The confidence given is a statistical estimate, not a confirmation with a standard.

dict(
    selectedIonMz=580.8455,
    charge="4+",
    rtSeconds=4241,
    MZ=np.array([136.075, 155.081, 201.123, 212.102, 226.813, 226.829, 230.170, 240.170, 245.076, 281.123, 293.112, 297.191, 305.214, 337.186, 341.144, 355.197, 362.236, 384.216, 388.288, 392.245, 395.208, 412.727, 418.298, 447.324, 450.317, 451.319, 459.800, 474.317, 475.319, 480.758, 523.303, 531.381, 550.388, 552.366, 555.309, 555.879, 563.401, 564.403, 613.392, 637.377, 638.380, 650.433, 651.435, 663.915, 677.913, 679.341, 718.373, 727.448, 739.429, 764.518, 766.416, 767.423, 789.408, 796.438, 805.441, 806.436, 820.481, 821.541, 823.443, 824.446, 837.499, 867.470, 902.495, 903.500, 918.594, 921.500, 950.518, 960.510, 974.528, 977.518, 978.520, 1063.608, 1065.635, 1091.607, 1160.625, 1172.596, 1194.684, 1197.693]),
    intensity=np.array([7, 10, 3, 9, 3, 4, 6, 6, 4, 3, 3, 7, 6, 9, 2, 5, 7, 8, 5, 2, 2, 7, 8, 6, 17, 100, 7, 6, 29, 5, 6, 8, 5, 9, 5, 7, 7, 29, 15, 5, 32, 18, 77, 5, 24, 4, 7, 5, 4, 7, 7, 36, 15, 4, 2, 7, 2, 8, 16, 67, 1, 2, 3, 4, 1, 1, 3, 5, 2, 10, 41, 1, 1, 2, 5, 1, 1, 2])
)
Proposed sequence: [+304.2071]-IIFK[+304.2071]DEVADETK[+304.2071]
Assignment confidence: firm
Elemental formula: C87[13C]21H177N17[15N]6O31
Calculated monoisotopic mass: 2319.3507 Da
Matched intensity: 23%
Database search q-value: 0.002
Protein's organism: Bdellovibrio bacteriovorus
Measured neutral mass: 2319.353 Da
Order taken from the database: F3-K4
Ions assigned: 451.319 y1 | 552.366 y2 | 796.438 y4 | 867.470 y5 | 418.298 b1 | 531.381 b2 | 555.879 b4²⁺ | 613.392 b5²⁺ | 677.913 b6²⁺ | 727.448 b7²⁺ | 820.481 b9²⁺ | 305.214 intact tag
Likely co-fragmented peptide: [+304.2071]-GIYEGPGISIK[+304.2071]/3 at m/z 581.35, with 475.319 b2 | 564.403 y2 | 638.380 b3 | 651.435 y3 | 764.518 y4 | 767.423 b4 | 821.541 y5 | 824.446 b5 | 918.594 y6 | 921.500 b6 | 978.520 b7 | 1091.607 b8

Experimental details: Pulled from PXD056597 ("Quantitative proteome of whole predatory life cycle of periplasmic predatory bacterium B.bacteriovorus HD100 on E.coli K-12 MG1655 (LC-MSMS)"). Origin (species): Bdellovibrio bacteriovorus HD100. Sample details: strain: HD100 and K-12 MG1655; material: cell pellet; genotype: wild type; medium: Ca/HEPES buffer. For digestion, trypsin was used. The instrument in this experiment was Orbitrap Fusion Lumos.